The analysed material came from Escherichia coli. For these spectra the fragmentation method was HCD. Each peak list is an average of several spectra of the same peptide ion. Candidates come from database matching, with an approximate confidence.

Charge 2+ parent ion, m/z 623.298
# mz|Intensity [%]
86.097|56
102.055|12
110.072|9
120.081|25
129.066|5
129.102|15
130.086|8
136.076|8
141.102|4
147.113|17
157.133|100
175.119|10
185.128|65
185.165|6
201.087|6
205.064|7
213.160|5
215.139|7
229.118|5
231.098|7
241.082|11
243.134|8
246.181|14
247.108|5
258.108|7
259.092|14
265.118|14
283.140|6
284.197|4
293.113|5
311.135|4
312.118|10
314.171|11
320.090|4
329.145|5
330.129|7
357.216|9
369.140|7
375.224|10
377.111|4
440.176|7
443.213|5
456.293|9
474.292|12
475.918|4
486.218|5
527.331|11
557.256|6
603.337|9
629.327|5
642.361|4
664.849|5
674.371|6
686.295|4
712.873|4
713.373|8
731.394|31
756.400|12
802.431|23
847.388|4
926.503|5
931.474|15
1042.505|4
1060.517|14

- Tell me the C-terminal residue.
  R = arginine.

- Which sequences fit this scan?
  M[Oxidation]GDGINDAPALR [0.99]

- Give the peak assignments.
  175.119: y1
456.293: y4
527.331: y5
642.361: y6
756.400: y7
926.503: y9
205.064: b2
320.090: b3
377.111: b4
86.097: Imm-L/I

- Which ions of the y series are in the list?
  y1, y4, y5, y6, y7 and y9.

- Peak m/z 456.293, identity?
  Assignment for m/z 456.293: y4, i.e. the last 4 residues (PALR), charge 1+.

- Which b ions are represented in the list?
  b2, b3 and b4.

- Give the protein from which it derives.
  Magnesium-transporting ATPase, P-type 1 (mgtA, P0ABB8), residues 639 to 650.